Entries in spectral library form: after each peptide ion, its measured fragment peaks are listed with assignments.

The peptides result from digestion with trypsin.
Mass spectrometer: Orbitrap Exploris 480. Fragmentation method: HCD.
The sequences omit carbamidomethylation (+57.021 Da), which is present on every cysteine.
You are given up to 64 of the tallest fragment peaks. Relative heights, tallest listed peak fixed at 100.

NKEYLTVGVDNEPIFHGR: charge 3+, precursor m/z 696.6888
110.07	7	imm H
129.07	5	?
129.10	35	VG-CO internal
136.08	6	imm Y
157.10	7	VG internal
173.13	7	TV-CO internal
175.12	9	y1
183.15	11	?
184.11	8	?
185.10	4	y3++
198.12	6	?
201.12	5	TV internal
209.09	13	?
226.12	11	b2-NH3
230.08	7	DN internal
232.14	16	y2
243.14	13	b2
249.16	5	YL-CO internal
257.12	4	?
265.12	4	EY-CO internal
277.15	5	YL internal
293.11	5	EY internal
352.17	4	y3-NH3
363.71	26	y6++
369.20	16	y3
371.19	4	VGVD internal
372.19	11	b3
419.22	6	y7-H2O++
489.23	5	?
515.21	4	?
516.27	31	y4
534.92	4	?
535.25	8	b4
542.76	4	y9++
612.29	4	y11-NH3++
620.81	8	y11++
629.35	10	y5
648.34	7	b5
664.31	4	?
670.34	4	y12++
688.40	4	?
698.33	10	?
720.87	4	y13++
726.32	4	?
726.40	100	y6
731.37	6	b6-H2O
749.38	7	b6
816.45	5	?
848.45	8	b7
855.45	12	y7
905.47	10	b8
969.49	13	y8
972.55	7	?
973.55	8	?
1067.49	4	y9-NH3
1084.51	24	y9
1119.57	4	b10
1135.60	4	?
1136.61	5	?
1223.57	4	y11-NH3
1240.60	21	y11
1339.68	5	y12
1362.65	4	b12
1440.73	4	y13
Match confidence: 98%